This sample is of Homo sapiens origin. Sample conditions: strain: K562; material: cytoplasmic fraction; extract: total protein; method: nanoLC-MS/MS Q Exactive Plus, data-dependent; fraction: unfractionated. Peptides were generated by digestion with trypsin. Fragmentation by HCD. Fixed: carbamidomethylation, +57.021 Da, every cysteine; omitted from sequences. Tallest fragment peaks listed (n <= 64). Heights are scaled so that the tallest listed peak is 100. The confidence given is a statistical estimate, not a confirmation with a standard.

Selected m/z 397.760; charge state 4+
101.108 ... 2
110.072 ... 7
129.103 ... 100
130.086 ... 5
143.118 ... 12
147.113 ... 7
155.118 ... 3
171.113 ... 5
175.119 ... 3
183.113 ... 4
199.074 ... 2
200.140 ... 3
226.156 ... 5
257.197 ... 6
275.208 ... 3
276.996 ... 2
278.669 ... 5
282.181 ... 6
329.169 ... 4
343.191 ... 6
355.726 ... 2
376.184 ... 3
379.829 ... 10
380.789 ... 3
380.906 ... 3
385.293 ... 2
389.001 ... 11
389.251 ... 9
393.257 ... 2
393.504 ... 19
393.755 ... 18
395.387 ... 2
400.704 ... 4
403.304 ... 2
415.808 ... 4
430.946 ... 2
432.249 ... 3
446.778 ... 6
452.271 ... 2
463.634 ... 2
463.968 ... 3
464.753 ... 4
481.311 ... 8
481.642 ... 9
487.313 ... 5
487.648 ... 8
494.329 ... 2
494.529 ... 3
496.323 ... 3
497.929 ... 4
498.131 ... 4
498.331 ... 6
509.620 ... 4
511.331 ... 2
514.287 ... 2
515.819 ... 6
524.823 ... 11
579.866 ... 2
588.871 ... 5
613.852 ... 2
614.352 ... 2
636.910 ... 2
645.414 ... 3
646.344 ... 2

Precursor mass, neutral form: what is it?
Evaluating 4 × (m/z − 1.00728) gives 1587.011 Da.

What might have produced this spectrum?
KAVLKGVHSHKKKK - 99%

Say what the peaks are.
147.11  y1
275.21  y2
403.30  y3
446.78  y7^2+
524.82  y9^2+
588.87  y10^2+
645.41  y11^2+
463.63  y12^3+
487.31  y13^3+
200.14  b2
481.31  b13^3+
129.10  y1-H2O
130.09  y1-NH3
257.20  y2-H2O
385.29  y3-H2O
515.82  y9-H2O^2+
579.87  y10-H2O^2+
183.11  b2-NH3
282.18  b3-NH3
452.27  b9-NH3^2+
101.11  a1
393.26  precursor-H2O^4+
393.50  precursor-NH3^4+
110.07  H immonium
393.76  precursor-NH3^4+ M+1
463.97  y12^3+ M+1
481.64  b13^3+ M+1
487.65  y13^3+ M+1

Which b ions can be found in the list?
b2 and b13.

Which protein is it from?
Large ribosomal subunit protein uL23 (RPL23A, P62750), residues 26 to 39.